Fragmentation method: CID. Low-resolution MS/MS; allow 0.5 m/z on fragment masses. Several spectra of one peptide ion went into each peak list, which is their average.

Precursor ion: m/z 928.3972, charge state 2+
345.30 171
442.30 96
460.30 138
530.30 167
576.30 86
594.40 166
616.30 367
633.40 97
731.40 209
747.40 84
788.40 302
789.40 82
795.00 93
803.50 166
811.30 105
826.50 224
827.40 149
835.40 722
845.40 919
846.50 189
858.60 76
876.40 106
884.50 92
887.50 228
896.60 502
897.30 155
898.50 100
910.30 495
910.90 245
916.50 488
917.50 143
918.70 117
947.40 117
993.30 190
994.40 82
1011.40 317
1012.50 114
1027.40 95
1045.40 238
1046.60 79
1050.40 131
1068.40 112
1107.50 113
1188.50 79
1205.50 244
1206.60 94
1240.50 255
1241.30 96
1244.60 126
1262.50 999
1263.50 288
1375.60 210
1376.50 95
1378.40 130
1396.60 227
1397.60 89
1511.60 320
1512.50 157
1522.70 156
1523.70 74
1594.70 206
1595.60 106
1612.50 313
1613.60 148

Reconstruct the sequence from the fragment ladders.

Precursor: m/z 928.3972; charge: 2+; neutral mass: 1854.780 Da.

y fragments, read from the C-terminus, starting with one water and one proton (19.018):
y 345.30: +326.28 = perhaps Y + Y
y 460.30: +115.00 = D
y 616.30: +156.00 = a gap that fits R, or G + V (order open)
y 731.40: +115.10 = D
y 788.40: +57.00 = G
y 845.40: +57.00 = G
y 916.50: +71.10 = A
y 1045.40: +128.90 = E
y 1205.50: +160.10 = a gap that fits C + G (order open)
y 1262.50: +57.00 = G
y 1375.60: +113.10 = L/I
y 1522.70: +147.10 = perhaps F, or M(+15.99)
Final y -> MH+: 333.09 = a gap that fits F + W, or M(+15.99) + W (order open)

The b-ion series, read from the N-terminus, with a start of 1.007 (one proton):
b 811.30: +810.29 = a stretch that the mass alone does not identify
b 1011.40: +200.10 = a gap that fits A + E, or C + P, or L/I + S, or T + V (order open)
b 1068.40: +57.00 = G
b 1240.50: +172.10 = a gap that fits A + T, or D + G (order open)
b 1396.60: +156.10 = a gap that fits R, or G + V (order open)
b 1511.60: +115.00 = D
b 1612.50: +100.90 = T
Subtracting water and the last b ion from MH+: 225.28 = a gap that fits K/Q + P (order open)

Partial sequence: <333.09><147.10>LG<160.10>EAGGD<156.10>DT<225.28>. Each L may be isoleucine.

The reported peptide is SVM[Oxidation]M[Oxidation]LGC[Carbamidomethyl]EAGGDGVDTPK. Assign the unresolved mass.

The gap of 333.09 is SVM[Oxidation], calculated 333.136.
The gap of 147.10 is M[Oxidation], calculated 147.035.
The gap of 160.10 is C[Carbamidomethyl], calculated 160.031.
The gap of 156.10 is GV, calculated 156.090.
The gap of 225.28 is PK, calculated 225.148.
The peptide's calculated mass is 1854.780 Da.

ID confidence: near certain, 99%
Fragment matches: 345.30 -> y3+; 460.30 -> y4+; 616.30 -> y6+; 731.40 -> y7+; 788.40 -> y8+; 845.40 -> y9+; 916.50 -> y10+; 1045.40 -> y11+; 1205.50 -> y12+; 1262.50 -> y13+; 1375.60 -> y14+; 1522.70 -> y15+; 835.40 -> y16++; 811.30 -> b7+; 1011.40 -> b9+; 1068.40 -> b10+; 1240.50 -> b12+; 1396.60 -> b14+; 1511.60 -> b15+; 1612.50 -> b16+; 442.30 -> y4-H2O+; 1188.50 -> y12-NH3+; 826.50 -> y16-H2O++; 576.30 -> b5-H2O+; 993.30 -> b9-H2O+; 1050.40 -> b10-H2O+; 1107.50 -> b11-H2O+; 1594.70 -> b16-H2O+; 594.40 -> b5+ or y12-H2O++; 789.40 -> y8+ M+1; 846.50 -> y9+ M+1; 917.50 -> y10+ M+1; 994.40 -> b9-H2O+ M+1; 1012.50 -> b9+ M+1; 1046.60 -> y11+ M+1; 1206.60 -> y12+ M+1; 1241.30 -> b12+ M+1; 1263.50 -> y13+ M+1; 1376.50 -> y14+ M+1; 1397.60 -> b14+ M+1; 1512.50 -> b15+ M+1; 1523.70 -> y15+ M+1; 1595.60 -> b16-H2O+ M+1; 1613.60 -> b16+ M+1